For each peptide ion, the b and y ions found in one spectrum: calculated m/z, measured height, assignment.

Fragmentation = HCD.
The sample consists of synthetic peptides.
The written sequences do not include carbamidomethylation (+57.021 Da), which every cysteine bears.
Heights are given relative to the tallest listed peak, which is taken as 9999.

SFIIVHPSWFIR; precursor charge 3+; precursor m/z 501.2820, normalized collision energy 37
175.119, 900 y1
235.108, 1400 b2
288.203, 200 y2
348.192, 300 b3
403.221, 600 y6(2+)
435.271, 100 y3
441.248, 100 b8(2+)
471.751, 1200 y7(2+)
577.827, 200 y9(2+)
621.351, 600 y4
634.369, 100 y10(2+)
708.383, 1300 y5
805.436, 9999 y6
942.494, 1500 y7
1041.563, 900 y8

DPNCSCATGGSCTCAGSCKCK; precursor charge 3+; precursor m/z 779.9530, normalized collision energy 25
147.113, 600 y1
213.087, 1300 b2
307.143, 1200 y2
327.130, 900 b3
487.161, 1600 b4
536.223, 500 y9(2+)
574.193, 700 b5
616.238, 600 y10(2+)
659.754, 1000 y11(2+)
688.265, 1500 y12(2+)
716.775, 3798 y13(2+)
739.323, 2300 y6
767.299, 4299 y14(2+)
802.818, 4199 y15(2+)
805.260, 600 b7
810.360, 1700 y7
882.833, 4899 y16(2+)
906.308, 600 b8
926.349, 9999 y17(2+)
970.390, 1100 y8
1006.365, 7099 y18(2+)
1063.386, 4399 y19(2+)
1071.438, 900 y9
1107.383, 400 b11
1375.522, 400 y12
1432.544, 600 y13
1604.628, 400 y15

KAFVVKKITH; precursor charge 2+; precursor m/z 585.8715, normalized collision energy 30
156.077, 9999 y1
200.139, 1400 b2
257.124, 3798 y2
347.208, 1300 b3
370.208, 1000 y3
446.276, 2099 b4
486.305, 6801 y8(2+)
498.303, 1899 y4
508.337, 700 b9(2+)
521.824, 4299 y9(2+)
545.345, 1999 b5
626.398, 3501 y5
673.440, 1300 b6
725.467, 5000 y6
801.535, 900 b7
824.535, 2500 y7
914.619, 2500 b8
971.604, 3798 y8
1015.666, 4199 b9
1042.641, 2900 y9

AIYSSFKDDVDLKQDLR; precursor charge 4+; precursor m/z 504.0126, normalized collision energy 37
175.119, 1400 y1
185.128, 1300 b2
288.203, 9999 y2
330.195, 1100 y5(2+)
386.737, 1500 y6(2+)
403.230, 900 y3
444.251, 300 y7(2+)
493.785, 300 y8(2+)
526.942, 100 y13(3+)
531.289, 4499 y4
551.299, 200 y9(2+)
555.953, 500 y14(3+)
608.812, 600 y10(2+)
610.307, 200 y15(3+)
659.383, 2300 y5
672.859, 1200 y11(2+)
746.394, 500 y12(2+)
772.468, 1200 y6
789.910, 600 y13(2+)
833.426, 700 y14(2+)
887.495, 1400 y7
986.563, 600 y8
1101.590, 600 y9
1216.617, 1100 y10
1344.712, 200 y11

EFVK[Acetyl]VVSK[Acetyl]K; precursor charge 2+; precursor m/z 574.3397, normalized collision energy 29
147.113, 1700 y1
277.118, 3701 b2
317.218, 1300 y2
376.187, 400 b3
386.750, 2099 y6(2+)
404.250, 6000 y3
436.284, 3701 y7(2+)
503.319, 7797 y4
509.818, 400 y8(2+)
602.387, 9999 y5
645.361, 500 b5
772.493, 8197 y6
871.561, 3899 y7

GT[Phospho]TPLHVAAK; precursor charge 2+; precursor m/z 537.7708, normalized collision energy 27
147.113, 1000 y1
218.150, 800 y2
289.187, 900 y3
368.229, 2500 y7(2+)
388.255, 700 y4
418.753, 1899 y8(2+)
525.314, 1200 y5
638.398, 700 y6
735.451, 9999 y7
836.499, 400 y8
928.429, 100 b9